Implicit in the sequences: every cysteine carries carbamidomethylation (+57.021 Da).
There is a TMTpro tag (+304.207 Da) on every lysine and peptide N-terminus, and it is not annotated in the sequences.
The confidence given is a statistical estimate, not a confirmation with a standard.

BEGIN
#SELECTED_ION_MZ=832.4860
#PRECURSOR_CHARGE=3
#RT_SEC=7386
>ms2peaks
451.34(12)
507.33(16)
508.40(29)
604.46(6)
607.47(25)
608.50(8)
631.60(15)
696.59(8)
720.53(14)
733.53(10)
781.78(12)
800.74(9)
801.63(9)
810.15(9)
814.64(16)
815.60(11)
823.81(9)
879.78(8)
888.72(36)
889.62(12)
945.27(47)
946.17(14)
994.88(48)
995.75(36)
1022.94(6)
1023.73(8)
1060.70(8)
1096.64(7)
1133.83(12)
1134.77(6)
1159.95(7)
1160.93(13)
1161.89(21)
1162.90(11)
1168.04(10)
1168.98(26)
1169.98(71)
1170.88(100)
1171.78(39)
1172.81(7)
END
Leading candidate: SDLLLSGRDWNTLIVGK (confidence 99%)
Calculated monoisotopic mass: 2494.4405 Da | Precursor mass error: -1.7 ppm | Share of listed intensity explained: 36% | Backbone bonds with an ion: 7 of 16 | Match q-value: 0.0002 | Source protein: Protein arginine N-methyltransferase 5 (PRMT5, O14744) | Taxon: Homo sapiens | Measured neutral mass: 2494.436 Da | Residues whose order the peaks leave open: S1-D2, L5-D9, W10-L13
Ion assignments: y1 451.34, b2 507.33, y2 508.40, y3 607.47, y3+i 608.50, b9(2+) 631.60, y4 720.53, b4 733.53, b11(2+) or y11(2+) 781.78, b13(2+) 888.72, b14(2+) 945.27, b15(2+) 994.88, b16(2+) 1022.94

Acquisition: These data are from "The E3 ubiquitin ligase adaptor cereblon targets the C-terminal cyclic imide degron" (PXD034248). This one is from Homo sapiens. Proteins were digested with trypsin. Acquired with CID fragmentation. Fragment tolerance: 0.5 m/z.